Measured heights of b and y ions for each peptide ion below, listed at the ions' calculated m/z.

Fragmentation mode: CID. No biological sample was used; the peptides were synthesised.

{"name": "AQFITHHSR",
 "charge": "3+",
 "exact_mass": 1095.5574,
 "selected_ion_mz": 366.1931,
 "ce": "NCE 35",
 "masses": [175.119, 200.103, 200.109, 262.151, 268.638, 319.162, 347.171, 375.704, 399.210, 418.214, 449.238, 460.255, 513.267, 536.269, 561.303, 637.316, 698.362, 750.401, 835.421],
 "heights": [1, 10, 10, 1, 1, 4, 2, 5, 1, 1, 100, 1, 2, 1, 1, 1, 1, 1, 1],
 "assignment": ["y1", "b2", "y3(2+)", "y2", "y4(2+)", "y5(2+)", "b3", "y6(2+)", "y3", "b7(2+)", "y7(2+)", "b4", "y8(2+)", "y4", "b5", "y5", "b6", "y6", "b7"]}

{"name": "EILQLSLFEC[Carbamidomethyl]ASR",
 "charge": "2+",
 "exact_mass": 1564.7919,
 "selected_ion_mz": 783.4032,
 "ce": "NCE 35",
 "masses": [243.134, 262.151, 333.188, 356.218, 385.169, 484.277, 485.227, 493.219, 541.769, 597.361, 605.798, 622.261, 662.340, 684.393, 769.330, 797.477, 882.414, 944.545, 969.446, 1073.588, 1082.530, 1210.589, 1233.618, 1304.656, 1323.673, 1391.688, 1436.757],
 "heights": [5, 8, 6, 4, 1, 10, 3, 33, 2, 30, 9, 48, 38, 19, 87, 8, 34, 18, 100, 12, 44, 21, 4, 12, 10, 8, 1],
 "assignment": ["b2", "y2", "y3", "b3", "y6(2+)", "b4", "y8(2+)", "y4", "y9(2+)", "b5", "y10(2+)", "y5", "y11(2+)", "b6", "y6", "b7", "y7", "b8", "y8", "b9", "y9", "y10", "b10", "b11", "y11", "b12", "y12"]}

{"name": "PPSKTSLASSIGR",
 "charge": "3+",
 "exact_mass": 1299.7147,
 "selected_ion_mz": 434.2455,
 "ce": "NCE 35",
 "masses": [173.116, 175.119, 195.113, 205.624, 216.632, 232.140, 256.147, 260.148, 282.145, 295.666, 299.663, 345.224, 352.208, 356.205, 391.724, 410.240, 432.257, 435.240, 446.248, 478.756, 510.296, 511.287, 519.289, 535.298, 553.812, 563.809, 590.326, 598.320, 602.338, 703.410, 711.404, 782.441, 790.442, 869.473, 891.489, 956.505, 1019.584, 1106.616],
 "heights": [9, 5, 2, 1, 2, 15, 1, 5, 2, 2, 3, 23, 2, 11, 17, 10, 1, 1, 1, 4, 3, 5, 100, 4, 17, 1, 56, 4, 89, 5, 7, 6, 4, 1, 4, 1, 1, 1],
 "assignment": ["y3(2+)", "y1", "b2", "b4(2+)", "y4(2+)", "y2", "b5(2+)", "y5(2+)", "b3", "y6(2+)", "b6(2+)", "y3", "y7(2+)", "b7(2+)", "b8(2+)", "b4", "y4", "b9(2+)", "y9(2+)", "b10(2+)", "y10(2+)", "b5", "y5", "b11(2+)", "y11(2+)", "b12(2+)", "y6", "b6", "y12(2+)", "y7", "b7", "b8", "y8", "b9", "y9", "b10", "y10", "y11"]}

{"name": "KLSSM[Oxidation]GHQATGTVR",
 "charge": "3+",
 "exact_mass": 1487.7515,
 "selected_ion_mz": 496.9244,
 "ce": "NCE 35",
 "masses": [175.119, 188.121, 242.186, 267.156, 274.187, 282.147, 329.218, 366.704, 375.235, 379.187, 416.250, 432.257, 443.216, 463.744, 478.735, 529.258, 533.304, 537.261, 557.769, 563.286, 580.777, 604.341, 608.293, 620.307, 624.294, 657.827, 680.836, 732.400, 757.366, 869.459, 885.425, 926.480, 956.462, 1073.516],
 "heights": [4, 1, 3, 1, 2, 1, 1, 5, 2, 10, 2, 12, 28, 4, 15, 4, 25, 3, 1, 1, 9, 33, 3, 2, 78, 2, 100, 14, 13, 1, 1, 1, 1, 1],
 "assignment": ["y1", "y3(2+)", "b2", "y5(2+)", "y2", "b5(2+)", "b3", "y7(2+)", "y3", "b7(2+)", "b4", "y4", "b8(2+)", "y9(2+)", "b9(2+)", "b10(2+)", "y5", "y10(2+)", "b11(2+)", "b5", "y11(2+)", "y6", "b12(2+)", "b6", "y12(2+)", "b13(2+)", "y13(2+)", "y7", "b7", "y8", "b8", "y9", "b9", "y10"]}